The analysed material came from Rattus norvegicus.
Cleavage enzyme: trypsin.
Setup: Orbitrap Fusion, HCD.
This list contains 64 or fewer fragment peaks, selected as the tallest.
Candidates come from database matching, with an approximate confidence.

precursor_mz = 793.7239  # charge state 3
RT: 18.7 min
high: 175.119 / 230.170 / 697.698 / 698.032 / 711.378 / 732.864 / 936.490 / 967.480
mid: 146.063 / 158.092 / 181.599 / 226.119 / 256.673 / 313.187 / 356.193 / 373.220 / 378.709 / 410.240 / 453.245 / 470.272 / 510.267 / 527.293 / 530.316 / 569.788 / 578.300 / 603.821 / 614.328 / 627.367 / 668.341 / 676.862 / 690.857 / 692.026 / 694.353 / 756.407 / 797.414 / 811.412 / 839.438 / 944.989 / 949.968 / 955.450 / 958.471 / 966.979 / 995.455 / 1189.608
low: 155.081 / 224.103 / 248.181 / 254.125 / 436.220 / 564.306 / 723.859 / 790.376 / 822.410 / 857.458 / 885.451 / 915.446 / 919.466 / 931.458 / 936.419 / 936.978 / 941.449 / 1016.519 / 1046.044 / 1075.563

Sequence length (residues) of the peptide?
Number of residues: 19.

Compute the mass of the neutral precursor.
2378.150 Da, calculated as (m/z − 1.00728) × 3.

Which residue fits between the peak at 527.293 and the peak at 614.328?
Here the gap is 87.035, a match for serine (S) with its residue mass of 87.032.

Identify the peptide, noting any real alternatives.
1. [+42.0106]-MDPGK[+229.1629]DEENRPQPSGPPTR (confidence 0.99)

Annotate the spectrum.
175.119 y1, 373.220 y3, 470.272 y4, 527.293 y5, 614.328 y6, 711.378 y7, 356.193 y7^2, 839.438 y8, 936.490 y9, 603.821 y11^2, 668.341 y12^2, 732.864 y13^2, 790.376 y14^2, 1046.044 y17^2, 697.698 y17^3, 915.446 b6, 955.450 b15^2, 158.092 y1-NH3, 453.245 y4-NH3, 510.267 y5-NH3, 694.353 y7-NH3, 822.410 y8-NH3, 919.466 y9-NH3, 1075.563 y10-NH3, 1189.608 y11-NH3, 723.859 y13-H2O^2, 995.455 b16-NH3^2, 146.063 a1, 155.081 int. PG, 226.119 int. PQ, 436.220 int. PSGPP, 530.316 int. GK[+229.1629]D, 627.367 int. DPGK[+229.1629], 756.407 int. PGK[+229.1629]DE, 885.451 int. PGK[+229.1629]DEE, 230.170 whole tag, 698.032 y17^3 M+1